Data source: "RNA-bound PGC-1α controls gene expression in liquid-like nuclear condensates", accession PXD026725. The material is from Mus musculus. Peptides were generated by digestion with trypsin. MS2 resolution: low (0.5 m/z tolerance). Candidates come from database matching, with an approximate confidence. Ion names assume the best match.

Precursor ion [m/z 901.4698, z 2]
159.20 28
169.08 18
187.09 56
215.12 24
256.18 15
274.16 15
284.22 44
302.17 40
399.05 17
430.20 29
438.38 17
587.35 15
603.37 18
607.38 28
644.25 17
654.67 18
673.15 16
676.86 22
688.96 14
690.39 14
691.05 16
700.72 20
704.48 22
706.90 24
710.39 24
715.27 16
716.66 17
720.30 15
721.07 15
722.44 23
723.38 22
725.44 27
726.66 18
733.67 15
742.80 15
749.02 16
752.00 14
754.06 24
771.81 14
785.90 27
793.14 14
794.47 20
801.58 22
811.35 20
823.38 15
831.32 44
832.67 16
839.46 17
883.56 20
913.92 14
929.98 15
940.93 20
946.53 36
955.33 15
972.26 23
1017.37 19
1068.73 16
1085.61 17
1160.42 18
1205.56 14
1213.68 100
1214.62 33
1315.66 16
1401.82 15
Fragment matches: 603.37 -> y_5, 831.32 -> y_7 +NN, 946.53 -> y_8 +D, 1213.68 -> y_11 +PAV, 607.38 -> y_11^2, 1401.82 -> y_13 +ST, 794.47 -> y_15^2 +SV, 215.12 -> b_2 +TL, 302.17 -> b_3 +S, 1085.61 -> b_11, 284.22 -> b_3-18, 187.09 -> a_2, 274.16 -> a_3, 1214.62 -> y_11 13C
Peptide: TLSVSTPAVDNNEAQKK (prob. 99%)
Modifications: none
Theoretical neutral mass: 1800.9218 Da
Mass error: +1.8 ppm
Backbone bonds with an ion: 8 of 16
Organism: Mus musculus
Neutral mass: 1800.925 Da
Stretches of unproven order: T1-L2, S5-T6, P7-V9, E13-K17